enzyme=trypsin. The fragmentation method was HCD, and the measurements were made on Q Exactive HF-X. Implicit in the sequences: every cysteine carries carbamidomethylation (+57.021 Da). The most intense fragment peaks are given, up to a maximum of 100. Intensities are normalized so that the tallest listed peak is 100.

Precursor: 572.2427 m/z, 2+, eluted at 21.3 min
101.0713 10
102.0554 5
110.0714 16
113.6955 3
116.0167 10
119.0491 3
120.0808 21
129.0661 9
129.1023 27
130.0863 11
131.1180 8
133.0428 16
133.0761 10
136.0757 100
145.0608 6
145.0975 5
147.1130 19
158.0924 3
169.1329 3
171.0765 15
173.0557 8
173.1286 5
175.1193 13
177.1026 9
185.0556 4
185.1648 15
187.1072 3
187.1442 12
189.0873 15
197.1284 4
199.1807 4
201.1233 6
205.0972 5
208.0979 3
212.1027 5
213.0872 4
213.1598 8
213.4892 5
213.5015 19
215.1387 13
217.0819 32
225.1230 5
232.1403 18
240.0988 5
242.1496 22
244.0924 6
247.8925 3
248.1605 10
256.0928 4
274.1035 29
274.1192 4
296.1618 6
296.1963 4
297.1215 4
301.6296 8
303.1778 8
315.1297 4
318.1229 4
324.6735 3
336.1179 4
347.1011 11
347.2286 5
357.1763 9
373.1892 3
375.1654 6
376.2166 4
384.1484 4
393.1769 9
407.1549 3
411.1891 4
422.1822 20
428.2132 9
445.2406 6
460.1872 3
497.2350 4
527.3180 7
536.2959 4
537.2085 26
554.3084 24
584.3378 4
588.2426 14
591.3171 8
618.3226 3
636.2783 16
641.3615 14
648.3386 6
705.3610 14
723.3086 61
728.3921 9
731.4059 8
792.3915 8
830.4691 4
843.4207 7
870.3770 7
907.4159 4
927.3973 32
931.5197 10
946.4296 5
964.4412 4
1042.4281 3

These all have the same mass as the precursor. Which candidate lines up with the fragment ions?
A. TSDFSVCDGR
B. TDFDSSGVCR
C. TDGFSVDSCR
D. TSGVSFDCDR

C
Count the b and y ions that match: 4 for A, 4 for B, 10 for C and 3 for D.

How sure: near certain, 99%
Marked peaks: 175.1193 -> y1, 422.1822 -> y3, 537.2085 -> y4, 636.2783 -> y5, 723.3086 -> y6, 870.3770 -> y7, 927.3973 -> y8, 1042.4281 -> y9, 217.0819 -> b2, 274.1035 -> b3, 158.0924 -> y1-NH3, 318.1229 -> y2-NH3, 256.0928 -> b3-H2O, 189.0873 -> a2, 407.1549 -> internal DGFS, 120.0808 -> immonium F, 133.0428 -> immonium C(cam)